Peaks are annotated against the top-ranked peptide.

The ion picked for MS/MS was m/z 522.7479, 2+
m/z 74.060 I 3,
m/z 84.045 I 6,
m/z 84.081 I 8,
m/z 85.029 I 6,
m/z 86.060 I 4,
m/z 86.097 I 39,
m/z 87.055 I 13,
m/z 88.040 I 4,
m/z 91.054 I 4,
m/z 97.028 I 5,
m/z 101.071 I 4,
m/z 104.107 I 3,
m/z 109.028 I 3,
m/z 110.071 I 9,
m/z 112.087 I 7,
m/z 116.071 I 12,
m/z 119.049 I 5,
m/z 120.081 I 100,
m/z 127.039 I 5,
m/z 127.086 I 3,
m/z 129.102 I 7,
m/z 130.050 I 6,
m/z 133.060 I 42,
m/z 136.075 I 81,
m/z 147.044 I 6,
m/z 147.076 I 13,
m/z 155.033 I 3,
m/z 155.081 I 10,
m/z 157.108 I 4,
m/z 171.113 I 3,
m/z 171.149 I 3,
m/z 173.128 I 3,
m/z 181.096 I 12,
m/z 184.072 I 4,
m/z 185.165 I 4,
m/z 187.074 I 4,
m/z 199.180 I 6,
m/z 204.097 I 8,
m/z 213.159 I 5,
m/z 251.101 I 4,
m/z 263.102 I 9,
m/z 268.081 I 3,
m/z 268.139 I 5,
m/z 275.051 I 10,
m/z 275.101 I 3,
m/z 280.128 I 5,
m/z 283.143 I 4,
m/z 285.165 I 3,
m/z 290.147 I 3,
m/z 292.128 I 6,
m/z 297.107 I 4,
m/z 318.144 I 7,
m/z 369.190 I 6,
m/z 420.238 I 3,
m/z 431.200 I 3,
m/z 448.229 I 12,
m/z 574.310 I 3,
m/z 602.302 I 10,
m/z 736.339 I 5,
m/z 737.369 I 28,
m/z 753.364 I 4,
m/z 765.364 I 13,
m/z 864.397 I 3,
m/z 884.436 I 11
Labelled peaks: 84.045 Imm-Q-17, 87.055 Imm-N, 101.071 Imm-Q, 112.087 Imm-R-17, 120.081 Imm-F, 127.086 int PG-28, 133.060 y1, 136.075 Imm-Y, 155.081 int PG, 263.102 y2-17, 275.101 b2-17, 280.128 y2, 285.165 int QR, 292.128 b2, 318.144 int PGY, 420.238 a3, 431.200 b3-17, 448.229 b3, 574.310 a5, 602.302 b5, 736.339 y6-17, 737.369 a6, 753.364 y6, 765.364 b6, 864.397 y7-17
Match: YQRPGYFN
Match confidence: probable, 95%
Theoretical neutral mass: 1043.4825 Da
Cleavage: one end was not made by the enzyme

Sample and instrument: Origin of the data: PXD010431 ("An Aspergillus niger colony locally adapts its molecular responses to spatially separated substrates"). Species of origin: Aspergillus niger. Colony section proteins digested with trypsin; peptides analysed by LC-MS/MS on a Q Exactive. Conditions of this sample: extract: tryptic peptides. Protein digestion was performed with trypsin. Measurements were performed with Q Exactive as the instrument.